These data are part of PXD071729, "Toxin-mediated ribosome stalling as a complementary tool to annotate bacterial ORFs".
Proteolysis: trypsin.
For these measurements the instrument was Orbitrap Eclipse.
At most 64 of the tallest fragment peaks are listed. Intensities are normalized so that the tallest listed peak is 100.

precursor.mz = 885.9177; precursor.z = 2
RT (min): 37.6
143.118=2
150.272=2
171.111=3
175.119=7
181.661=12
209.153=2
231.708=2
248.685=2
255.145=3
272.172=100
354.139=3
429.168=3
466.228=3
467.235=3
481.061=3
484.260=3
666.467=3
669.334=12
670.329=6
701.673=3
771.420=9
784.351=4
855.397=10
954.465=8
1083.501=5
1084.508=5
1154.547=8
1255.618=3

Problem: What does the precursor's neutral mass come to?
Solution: 1769.821 Da, obtained as 2 × (m/z − 1.00728).

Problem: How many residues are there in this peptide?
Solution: It contains 18 residues.

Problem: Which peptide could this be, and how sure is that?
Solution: {"VASGSNTAEVADGQPDPR": "99%"}

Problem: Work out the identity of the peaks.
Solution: 143.118 a2+; 171.111 b2+; 175.119 y1+; 255.145 y2-NH3+; 272.172 y2+; 669.334 y6+; 784.351 y7+; 855.397 y8+; 954.465 y9+; 1083.501 y10+; 1084.508 b12-H2O+; 1154.547 y11+

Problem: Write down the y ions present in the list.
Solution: y1, y2, y6, y7, y8, y9, y10 and y11.

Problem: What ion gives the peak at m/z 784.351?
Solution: The peak at m/z 784.351 is the ion y7+, which here means the last 7 residues (DGQPDPR), charge 1+.

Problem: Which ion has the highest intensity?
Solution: The peak at m/z 272.172 is y2+: the last 2 residues (PR), charge 1+.